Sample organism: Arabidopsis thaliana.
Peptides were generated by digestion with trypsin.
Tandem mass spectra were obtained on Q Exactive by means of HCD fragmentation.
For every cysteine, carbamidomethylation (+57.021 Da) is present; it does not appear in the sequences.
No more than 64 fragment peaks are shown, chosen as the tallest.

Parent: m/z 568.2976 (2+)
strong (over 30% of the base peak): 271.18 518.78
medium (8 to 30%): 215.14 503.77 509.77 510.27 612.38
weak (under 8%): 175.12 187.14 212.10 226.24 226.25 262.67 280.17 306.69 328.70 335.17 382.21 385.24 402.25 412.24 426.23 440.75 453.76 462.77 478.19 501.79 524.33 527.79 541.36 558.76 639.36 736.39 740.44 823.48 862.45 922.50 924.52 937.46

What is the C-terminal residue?
The residue is arginine (R).

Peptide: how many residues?
Peptide length = 9 residues.

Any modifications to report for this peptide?
Yes, the peptide bears phosphorylation on T3.

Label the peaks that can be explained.
ion	m/z
y1 +R	175.12
y3 +NI	402.25
y5 +PI	612.38
y5 2+	306.69
y6 +Q	740.44
b2 +IT	215.14
y7-H3PO4	823.48
y7-H3PO4 2+	412.24
y8-H3PO4	924.52
y8-H3PO4 2+	462.77
b4-H3PO4	426.23
a2	187.14

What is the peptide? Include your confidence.
1. ITT(ph)QPINIR, probability 0.99

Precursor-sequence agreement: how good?
The computed m/z is 568.2972; the error is therefore +0.7 ppm.

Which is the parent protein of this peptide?
Dormancy-associated protein 1 (DRM1, B9DGG8), residues 27 to 35; number of other genes with the same peptide: 1.

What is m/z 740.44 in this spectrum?
Peak at m/z 740.44, assigned y6: the last 6 residues (QPINIR), charge 1+.

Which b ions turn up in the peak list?
b2.